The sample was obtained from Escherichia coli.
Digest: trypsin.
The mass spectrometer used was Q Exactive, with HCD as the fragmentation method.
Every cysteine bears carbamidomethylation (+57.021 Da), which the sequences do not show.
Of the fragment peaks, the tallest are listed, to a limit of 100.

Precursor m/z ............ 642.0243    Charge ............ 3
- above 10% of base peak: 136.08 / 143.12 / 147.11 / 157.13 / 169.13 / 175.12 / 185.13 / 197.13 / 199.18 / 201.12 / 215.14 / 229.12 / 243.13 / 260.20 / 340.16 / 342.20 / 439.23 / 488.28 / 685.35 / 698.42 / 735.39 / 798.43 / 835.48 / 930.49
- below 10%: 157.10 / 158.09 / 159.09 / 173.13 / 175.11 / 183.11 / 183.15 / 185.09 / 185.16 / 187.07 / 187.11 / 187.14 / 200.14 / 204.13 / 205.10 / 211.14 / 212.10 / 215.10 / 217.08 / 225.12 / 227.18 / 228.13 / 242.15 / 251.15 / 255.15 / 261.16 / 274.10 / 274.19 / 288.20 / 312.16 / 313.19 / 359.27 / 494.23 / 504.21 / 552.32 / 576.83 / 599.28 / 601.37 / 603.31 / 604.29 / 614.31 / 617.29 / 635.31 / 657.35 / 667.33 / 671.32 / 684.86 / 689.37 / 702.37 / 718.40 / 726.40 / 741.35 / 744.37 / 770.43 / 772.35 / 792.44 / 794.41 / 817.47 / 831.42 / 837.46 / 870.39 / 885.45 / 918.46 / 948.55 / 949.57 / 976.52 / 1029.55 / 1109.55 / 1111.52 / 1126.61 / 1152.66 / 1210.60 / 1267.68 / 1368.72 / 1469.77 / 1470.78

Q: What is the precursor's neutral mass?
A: That works out to 1923.051 Da: (m/z − 1.00728) × 3.

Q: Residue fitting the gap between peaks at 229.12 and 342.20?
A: The gap comes to 113.08. The residue that fits is leucine or isoleucine (L/I), residue mass 113.08.

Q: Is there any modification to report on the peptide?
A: No, none to report.

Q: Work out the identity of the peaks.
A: 147.11 is y1, 260.20 is y2, 359.27 is y3, 601.37 is y5, 698.42 is y6, 835.48 is y7, 948.55 is y8, 1152.66 is y10, 576.83 is y10++, 1267.68 is y11, 1368.72 is y12, 684.86 is y12++, 1469.77 is y13, 735.39 is y13++, 229.12 is b2, 342.20 is b3, 201.12 is a2, 274.10 is int(TDG), 340.16 is int(PNQ), 439.23 is int(PNQV), 1470.78 is y13 13C

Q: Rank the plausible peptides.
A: VELITTDGFLHPNQVLK
Match confidence: secure, 99%

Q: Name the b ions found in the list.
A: b2 and b3.

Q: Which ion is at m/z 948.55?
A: The annotation at m/z 948.55 is y8, which stands for the last 8 residues (LHPNQVLK), charge 1+.

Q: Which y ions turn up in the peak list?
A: y1, y2, y3, y5, y6, y7, y8, y10, y11, y12 and y13.